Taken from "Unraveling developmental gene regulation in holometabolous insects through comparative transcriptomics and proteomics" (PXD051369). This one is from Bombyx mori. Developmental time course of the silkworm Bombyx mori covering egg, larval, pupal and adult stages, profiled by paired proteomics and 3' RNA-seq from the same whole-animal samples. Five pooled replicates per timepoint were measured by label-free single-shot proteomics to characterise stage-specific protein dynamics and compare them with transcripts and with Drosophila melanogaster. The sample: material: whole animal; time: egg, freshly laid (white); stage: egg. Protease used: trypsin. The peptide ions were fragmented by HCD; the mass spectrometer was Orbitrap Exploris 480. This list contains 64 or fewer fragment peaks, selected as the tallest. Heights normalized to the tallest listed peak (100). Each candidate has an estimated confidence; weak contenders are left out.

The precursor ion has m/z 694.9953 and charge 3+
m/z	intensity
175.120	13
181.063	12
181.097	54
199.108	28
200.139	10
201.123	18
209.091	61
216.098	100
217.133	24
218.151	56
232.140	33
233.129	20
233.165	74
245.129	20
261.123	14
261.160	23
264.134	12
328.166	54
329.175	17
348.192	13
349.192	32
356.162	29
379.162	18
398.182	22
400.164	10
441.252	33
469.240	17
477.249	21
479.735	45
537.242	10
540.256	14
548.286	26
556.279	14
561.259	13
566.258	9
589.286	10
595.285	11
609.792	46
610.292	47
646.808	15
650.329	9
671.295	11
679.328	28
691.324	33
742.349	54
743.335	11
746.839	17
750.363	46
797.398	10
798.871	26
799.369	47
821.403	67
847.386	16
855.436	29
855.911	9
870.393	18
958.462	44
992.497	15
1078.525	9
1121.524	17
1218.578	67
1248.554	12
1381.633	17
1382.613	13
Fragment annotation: y2 218.151, y3 349.192, y5 477.249, y6 548.286, y7 679.328, y8 750.363, y9 821.403, y10 958.462, y10++ 479.735, y11 1121.524, y12 1218.578, y12++ 609.792, y13 1381.633, y13++ 691.324, y15++ 798.871, y2-H2O 200.139, y2-NH3 201.123, y14-NH3++ 746.839, b2-H2O 209.091, b3-H2O 356.162, b4-H2O 469.240, b5-H2O 556.279, a2 199.108, internal SQ 216.098, internal PF-CO 217.133, internal YP-CO 233.129, internal FL-CO 233.165, internal PF 245.129, internal YP 261.123, internal FL 261.160, internal FLS 348.192, internal SQY 379.162, internal PYH 398.182, internal PYHAA 540.256, internal PYHAAM 671.295, y12++ 13C 610.292, y15++ 13C 799.369
Proposed peptides:
1. EPFLSQYPYHAAMAGAMAK [99%]
Modifications: none
Chemical formula: C95H139N23O26S2
Monoisotopic mass: 2081.9703 Da
Mass error: -3.0 ppm
Cleavages seen: 12 of 18
Source protein: Carboxylic ester hydrolase (Bmcce-7, E1CGA6)
Position in protein: 304-322
Observed mass: 2081.964 Da